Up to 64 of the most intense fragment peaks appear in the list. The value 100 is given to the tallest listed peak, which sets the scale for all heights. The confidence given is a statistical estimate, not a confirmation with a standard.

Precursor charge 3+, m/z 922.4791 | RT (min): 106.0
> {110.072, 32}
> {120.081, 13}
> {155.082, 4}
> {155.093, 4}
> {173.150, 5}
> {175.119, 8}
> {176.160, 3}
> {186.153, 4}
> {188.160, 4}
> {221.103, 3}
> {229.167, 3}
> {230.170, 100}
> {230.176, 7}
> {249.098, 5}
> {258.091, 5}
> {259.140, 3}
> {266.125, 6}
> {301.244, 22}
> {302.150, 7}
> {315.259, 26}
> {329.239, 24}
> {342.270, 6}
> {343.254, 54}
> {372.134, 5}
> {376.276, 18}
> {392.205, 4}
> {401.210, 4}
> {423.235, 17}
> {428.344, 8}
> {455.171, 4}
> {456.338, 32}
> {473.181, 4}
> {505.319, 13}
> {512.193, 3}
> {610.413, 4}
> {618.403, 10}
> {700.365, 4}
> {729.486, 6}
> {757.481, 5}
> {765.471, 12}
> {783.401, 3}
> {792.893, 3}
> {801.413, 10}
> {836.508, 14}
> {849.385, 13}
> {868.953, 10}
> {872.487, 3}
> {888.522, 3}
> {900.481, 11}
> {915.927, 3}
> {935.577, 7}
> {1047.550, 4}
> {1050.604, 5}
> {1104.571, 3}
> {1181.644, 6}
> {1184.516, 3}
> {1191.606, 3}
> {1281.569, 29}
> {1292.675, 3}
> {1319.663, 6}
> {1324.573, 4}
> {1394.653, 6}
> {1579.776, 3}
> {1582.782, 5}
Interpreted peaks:
376.28: y1 +K[+229.1629]
505.32: y2 +E
618.40: y3 +L
765.47: y4 +F
836.51: y5 +A
935.58: y6 +V
1050.60: y7 +D
1181.64: y8 +M
329.24: b1 +[+229.1629]-V
700.37: b4 +PC[+57.0215]N
801.41: b5 +T
900.48: b6 +V
1047.55: b7 +F
1104.57: b8 +G
1191.61: b9 +S
1319.66: b10 +Q
792.89: b12^2 +HQ
915.93: b14^2 +MD
1292.68: y9-NH3
783.40: b5-H2O
301.24: a1
872.49: a6
372.13: internal-PC[+57.0215]N
473.18: internal-PC[+57.0215]NT
512.19: internal-HQMD
110.07: immonium H
120.08: immonium F
230.17: tag ion
Rank 1: [+229.1629]-VPC[+57.0215]NTVFGSQHQMDVAFLEK[+229.1629], 99%
Elemental formula: C117[13C]8H195N29[15N]2O35S2 | Calculated mass: 2764.4082 Da | Precursor error: +2.6 ppm | Explained intensity: 52% | Bond coverage: 16 of 19 | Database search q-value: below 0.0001 | From protein: Pyridoxal-dependent decarboxylase domain-containing protein 1 (PDXDC1, Q6P996) | Location: 204-223 | Species: Homo sapiens | Neutral mass: 2764.415 Da

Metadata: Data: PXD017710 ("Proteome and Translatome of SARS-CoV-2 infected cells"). The material is from Homo sapiens. Conditions of this sample: run type: fraction series; material: cells; fraction: 7. Enzymatic digestion was performed using trypsin. Precursors were fragmented using HCD; instrument: Q Exactive HF.